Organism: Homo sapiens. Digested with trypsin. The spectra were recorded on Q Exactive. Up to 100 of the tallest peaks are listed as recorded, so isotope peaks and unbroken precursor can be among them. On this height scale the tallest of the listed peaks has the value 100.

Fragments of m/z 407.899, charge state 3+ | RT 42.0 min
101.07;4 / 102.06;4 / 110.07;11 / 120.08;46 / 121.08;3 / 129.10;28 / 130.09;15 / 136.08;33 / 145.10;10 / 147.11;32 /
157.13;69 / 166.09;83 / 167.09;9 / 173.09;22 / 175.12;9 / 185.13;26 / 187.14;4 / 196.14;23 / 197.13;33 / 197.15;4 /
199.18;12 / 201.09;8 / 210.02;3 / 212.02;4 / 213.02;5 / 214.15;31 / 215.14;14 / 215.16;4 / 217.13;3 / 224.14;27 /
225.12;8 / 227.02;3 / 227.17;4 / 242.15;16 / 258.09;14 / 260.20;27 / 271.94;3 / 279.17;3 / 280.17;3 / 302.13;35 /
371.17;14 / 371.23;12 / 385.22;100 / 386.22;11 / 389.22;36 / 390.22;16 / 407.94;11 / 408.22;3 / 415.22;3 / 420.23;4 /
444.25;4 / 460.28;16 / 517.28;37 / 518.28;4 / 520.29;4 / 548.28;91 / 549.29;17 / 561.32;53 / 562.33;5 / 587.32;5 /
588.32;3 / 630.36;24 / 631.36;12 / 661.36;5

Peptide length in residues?
It has 10 residues.

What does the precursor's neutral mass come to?
1220.675 Da = 3 × (m/z − 1.00728).

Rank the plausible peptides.
1. RLDYITAEIK [0.99]

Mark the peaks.
b3 = 385.22; b4 = 548.28; y5 = 561.32; int TAE = 302.13; immonium Y = 136.08; y1 = 147.11; y1-H2O = 129.10; y2 = 260.20; b4 iso1 = 549.29; y4 = 460.28; y1-NH3 = 130.09; y3-H2O = 371.23; b3 iso1 = 386.22; y5 iso1 = 562.33; b5 = 661.36; a4 = 520.29; immonium E = 102.06; int ITAE = 415.22